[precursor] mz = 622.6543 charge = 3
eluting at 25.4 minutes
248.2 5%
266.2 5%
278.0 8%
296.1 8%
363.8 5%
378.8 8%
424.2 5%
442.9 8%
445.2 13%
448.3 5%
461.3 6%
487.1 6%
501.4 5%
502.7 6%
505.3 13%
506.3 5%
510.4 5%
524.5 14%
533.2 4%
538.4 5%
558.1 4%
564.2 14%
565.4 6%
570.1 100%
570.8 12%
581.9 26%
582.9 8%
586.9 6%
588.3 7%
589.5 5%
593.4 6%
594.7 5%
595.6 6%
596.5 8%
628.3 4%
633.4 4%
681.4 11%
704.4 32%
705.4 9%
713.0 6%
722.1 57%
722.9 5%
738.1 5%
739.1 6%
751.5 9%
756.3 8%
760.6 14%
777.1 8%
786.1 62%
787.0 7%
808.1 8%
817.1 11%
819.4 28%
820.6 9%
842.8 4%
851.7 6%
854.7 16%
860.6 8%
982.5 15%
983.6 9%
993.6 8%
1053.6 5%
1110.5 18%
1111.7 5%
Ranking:
1. SAHKGFKGAYDAQGTLSK, probability 99%
Mods: none; Formula: C82H128N24O26; Calculated mass: 1864.9432 Da; Explained intensity: 71%; Bonds covered: 15 of 17; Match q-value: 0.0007; Neutral mass: 1864.941 Da; Stretches of unproven order: S1-A2, G5-F6
Ions assigned: {"278.0": "b3-H2O", "296.1": "b3", "378.8": "b7++", "424.2": "b4", "442.9": "b9++", "448.3": "y4", "505.3": "y5", "506.3": "y5 isotope", "524.5": "b10++ or y15+++", "570.1": "y16+++", "581.9": "b11++", "628.3": "b6", "633.4": "y6", "681.4": "b13++", "704.4": "y7", "705.4": "y7 isotope", "722.1": "y14++", "751.5": "b15-H2O++", "756.3": "b7", "760.6": "b15++", "786.1": "y15++", "817.1": "b16++", "819.4": "y8", "820.6": "y8 isotope", "854.7": "y16++", "860.6": "b17++", "982.5": "y9", "983.6": "y9 isotope", "1053.6": "y10", "1110.5": "y11", "1111.7": "y11 isotope"}

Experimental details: The study's record names Mus musculus and Rattus norvegicus. Conditions of this sample: material: brain membrane fraction; treatment: affinity purification with anti-GRM4; method: Orbitrap Elite, CID top10. Peptides were produced with trypsin as the protease. Ion dissociation was performed by CID. MS2 resolution: low (0.5 m/z tolerance).